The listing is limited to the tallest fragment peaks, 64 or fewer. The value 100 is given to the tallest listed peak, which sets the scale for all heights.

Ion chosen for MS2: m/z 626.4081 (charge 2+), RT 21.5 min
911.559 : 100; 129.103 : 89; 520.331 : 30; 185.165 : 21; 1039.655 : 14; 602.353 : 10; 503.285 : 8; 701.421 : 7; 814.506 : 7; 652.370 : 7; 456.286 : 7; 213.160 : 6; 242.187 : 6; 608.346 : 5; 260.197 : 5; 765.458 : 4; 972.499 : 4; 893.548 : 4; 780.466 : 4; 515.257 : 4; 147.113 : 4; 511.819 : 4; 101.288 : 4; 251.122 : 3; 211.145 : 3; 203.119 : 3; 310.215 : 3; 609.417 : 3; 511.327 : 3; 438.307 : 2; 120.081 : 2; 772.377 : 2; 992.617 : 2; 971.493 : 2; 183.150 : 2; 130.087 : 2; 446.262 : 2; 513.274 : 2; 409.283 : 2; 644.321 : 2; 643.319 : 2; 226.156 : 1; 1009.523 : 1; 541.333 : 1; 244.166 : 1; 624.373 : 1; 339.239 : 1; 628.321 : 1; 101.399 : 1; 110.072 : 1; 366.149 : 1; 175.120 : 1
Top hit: KPVLLVVNKIE 85%
Modifications: none
Molecular formula: C59H106N14O15
Error: +4.3 ppm
From protein: GTPase Der (der, A0A6N7INP1)
Position in protein: 113-123
Specificity: one end was not made by the enzyme
Residues whose order the peaks leave open: K1-P2, V3-L4, N8-E11
Peak annotations:
911.559 : 100 [none]; 129.103 : 89 [none]; 520.331 : 30 [none]; 185.165 : 21 [none]; 1039.655 : 14 [none]; 602.353 : 10 [y5+]; 503.285 : 8 [y4+]; 701.421 : 7 [y6+]; 814.506 : 7 [y7+]; 652.370 : 7 [none]; 456.286 : 7 [none]; 213.160 : 6 [none]; 242.187 : 6 [none]; 608.346 : 5 [none]; 260.197 : 5 [none]; 765.458 : 4 [none]; 972.499 : 4 [none]; 893.548 : 4 [none]; 780.466 : 4 [none]; 515.257 : 4 [none]; 147.113 : 4 [none]; 511.819 : 4 [none]; 101.288 : 4 [none]; 251.122 : 3 [none]; 211.145 : 3 [none]; 203.119 : 3 [none]; 310.215 : 3 [none]; 609.417 : 3 [none]; 511.327 : 3 [none]; 438.307 : 2 [b4+]; 120.081 : 2 [none]; 772.377 : 2 [none]; 992.617 : 2 [none]; 971.493 : 2 [none]; 183.150 : 2 [none]; 130.087 : 2 [none]; 446.262 : 2 [none]; 513.274 : 2 [none]; 409.283 : 2 [none]; 644.321 : 2 [none]; 643.319 : 2 [none]; 226.156 : 1 [b2+]; 1009.523 : 1 [none]; 541.333 : 1 [none]; 244.166 : 1 [none]; 624.373 : 1 [none]; 339.239 : 1 [none]; 628.321 : 1 [none]; 101.399 : 1 [none]; 110.072 : 1 [none]; 366.149 : 1 [none]; 175.120 : 1 [none]

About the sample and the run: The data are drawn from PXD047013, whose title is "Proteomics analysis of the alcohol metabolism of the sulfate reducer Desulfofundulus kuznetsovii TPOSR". The sample derives from Desulfofundulus sp. TPOSR. Experimental condition: strain: TPOSR (DSM 110707); genome: GCF_011393055.1; material: cells; treatment: lactate (20 mM) as electron donor; time: mid-exponential phase. Proteins were cut into peptides with trypsin. Measured on Orbitrap Exploris 480 (HCD).